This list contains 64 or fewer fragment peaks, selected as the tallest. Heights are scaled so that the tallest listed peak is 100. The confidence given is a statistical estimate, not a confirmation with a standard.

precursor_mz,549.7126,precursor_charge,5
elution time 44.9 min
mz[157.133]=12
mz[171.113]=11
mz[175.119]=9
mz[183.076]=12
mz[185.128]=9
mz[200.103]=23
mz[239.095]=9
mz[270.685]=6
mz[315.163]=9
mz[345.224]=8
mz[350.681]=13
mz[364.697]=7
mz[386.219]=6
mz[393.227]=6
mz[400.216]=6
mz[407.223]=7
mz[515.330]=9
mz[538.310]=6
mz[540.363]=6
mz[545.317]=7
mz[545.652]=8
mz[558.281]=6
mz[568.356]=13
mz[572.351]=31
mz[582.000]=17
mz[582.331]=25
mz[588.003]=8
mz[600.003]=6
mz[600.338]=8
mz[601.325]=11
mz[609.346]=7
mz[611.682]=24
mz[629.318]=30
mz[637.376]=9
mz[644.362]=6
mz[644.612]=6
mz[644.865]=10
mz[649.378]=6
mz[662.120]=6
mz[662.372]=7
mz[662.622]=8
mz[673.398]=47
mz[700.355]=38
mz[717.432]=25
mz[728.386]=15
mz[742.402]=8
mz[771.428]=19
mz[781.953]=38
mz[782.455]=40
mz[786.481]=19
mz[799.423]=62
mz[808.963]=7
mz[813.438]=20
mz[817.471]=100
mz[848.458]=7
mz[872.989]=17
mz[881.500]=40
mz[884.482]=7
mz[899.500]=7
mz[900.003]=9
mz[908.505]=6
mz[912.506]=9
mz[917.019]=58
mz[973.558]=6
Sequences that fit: {"VAARGLC[+57.0215]AIAQAESLRYKLTGGLAVR": "almost certain, 99%"}
Monoisotopic mass: 2743.5279 Da; Mass error: -0.5 ppm; Share of listed intensity explained: 68%; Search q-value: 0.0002
Peak identities: 817.47 y15^2; 799.42 b8; 917.02 y17^2; 673.40 y7; 881.50 y16^2; 782.46 y14^2 iso1; 781.95 y14^2; 572.35 y6; 717.43 y13^2; 611.68 y17^3; 200.10 internal AQ; 786.48 y8; 771.43 a8; 872.99 y16-17^2; 728.39 b7; 568.36 b6; 157.13 internal AI-28; 171.11 b2; 175.12 y1; 912.51 b9; 185.13 internal AI; 515.33 y5; 345.22 y3; 545.65 y15^3 iso1; 588.00 y16^3; 545.32 y15^3; 364.70 b7^2; 808.96 y15-17^2; 649.38 y18^3; 973.56 y18^2; 908.51 y17-17^2; 400.22 b8^2; 540.36 a6

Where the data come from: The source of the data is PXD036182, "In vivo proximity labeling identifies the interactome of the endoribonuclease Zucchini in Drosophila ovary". Sampled organism(s): Drosophila melanogaster. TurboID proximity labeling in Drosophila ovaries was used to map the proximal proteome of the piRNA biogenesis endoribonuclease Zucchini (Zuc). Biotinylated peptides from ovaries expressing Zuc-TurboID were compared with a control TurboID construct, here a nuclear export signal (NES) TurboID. Experimental condition: material: ovary; extract: streptavidin-enriched biotinylated peptides. Protease used: trypsin. Spectra from Orbitrap Eclipse, fragmentation method HCD.